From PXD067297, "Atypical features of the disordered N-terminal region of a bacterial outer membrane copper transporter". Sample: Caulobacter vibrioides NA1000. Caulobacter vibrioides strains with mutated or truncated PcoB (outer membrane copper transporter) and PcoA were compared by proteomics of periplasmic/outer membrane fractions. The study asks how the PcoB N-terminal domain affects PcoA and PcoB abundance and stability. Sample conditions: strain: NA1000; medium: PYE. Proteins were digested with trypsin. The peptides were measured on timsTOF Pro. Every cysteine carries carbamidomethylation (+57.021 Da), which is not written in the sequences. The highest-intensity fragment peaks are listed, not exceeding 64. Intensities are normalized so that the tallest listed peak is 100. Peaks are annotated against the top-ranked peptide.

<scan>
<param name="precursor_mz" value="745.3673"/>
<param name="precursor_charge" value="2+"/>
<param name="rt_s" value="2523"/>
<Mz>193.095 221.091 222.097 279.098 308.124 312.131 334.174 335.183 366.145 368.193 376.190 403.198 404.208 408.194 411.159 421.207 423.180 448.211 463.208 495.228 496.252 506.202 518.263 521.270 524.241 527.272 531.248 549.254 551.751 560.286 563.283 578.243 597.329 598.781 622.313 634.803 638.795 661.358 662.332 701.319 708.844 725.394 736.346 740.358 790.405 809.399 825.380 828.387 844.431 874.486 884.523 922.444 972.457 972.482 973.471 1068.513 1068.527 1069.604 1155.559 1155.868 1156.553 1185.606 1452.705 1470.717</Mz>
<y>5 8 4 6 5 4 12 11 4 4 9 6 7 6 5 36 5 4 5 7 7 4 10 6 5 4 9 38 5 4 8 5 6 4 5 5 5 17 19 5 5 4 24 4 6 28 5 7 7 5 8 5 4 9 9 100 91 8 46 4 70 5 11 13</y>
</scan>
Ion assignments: y10 = 1156.553, y5 = 549.254, b4 = 421.207, y7 = 809.399, y6 = 662.332, b3 = 334.174, b5 = 518.263, b2 = 221.091, b7 = 828.387, b4-H2O = 403.198, internal PYFI = 521.270, a2 = 193.095, y8 = 972.457
ID: GYLSPYFITN(deam)ADK (0.85)
PTMs: deamidation on N10
Molecular formula: C70H100N14O22
Share of listed intensity explained: 31%
Bond coverage: 7 of 12
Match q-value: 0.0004
Protein match: Chaperonin GroEL (groEL, B8H163)
Position in protein: 198-210
Taxon: Caulobacter vibrioides
Observed mass: 1488.720 Da
Order taken from the database: G1-Y2, T9-K13